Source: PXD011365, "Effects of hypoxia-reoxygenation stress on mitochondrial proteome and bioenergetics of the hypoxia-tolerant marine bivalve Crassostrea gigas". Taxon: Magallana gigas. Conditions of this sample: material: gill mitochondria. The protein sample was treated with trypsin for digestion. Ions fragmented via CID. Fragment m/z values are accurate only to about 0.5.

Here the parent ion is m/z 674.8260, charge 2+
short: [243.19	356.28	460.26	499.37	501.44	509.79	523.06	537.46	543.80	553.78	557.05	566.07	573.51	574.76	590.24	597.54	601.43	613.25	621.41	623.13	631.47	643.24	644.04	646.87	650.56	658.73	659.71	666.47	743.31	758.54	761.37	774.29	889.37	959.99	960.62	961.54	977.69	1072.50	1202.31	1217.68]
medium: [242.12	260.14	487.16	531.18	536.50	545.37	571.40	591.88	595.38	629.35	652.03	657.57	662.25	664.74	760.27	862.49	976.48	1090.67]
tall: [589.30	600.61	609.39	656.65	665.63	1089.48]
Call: KMEAESGENIQI (0.80); alternatively KEMAESGENIQI (0.15)
Fragment assignments under the best match:
  609.39 b11++
  1089.48 y10
  665.63 prec-H2O++
  589.30 b5
  545.37 b10++
  976.48 b9
  862.49 b8
  242.12 b2-H2O or y2-H2O
  260.14 b2 or y2
  1090.67 y10 isotope
  487.16 y4
  571.40 b5-H2O
  590.24 b5 isotope
  1217.68 b11
  743.31 y7-NH3
  889.37 y8
  460.26 b4
  356.28 y3-NH3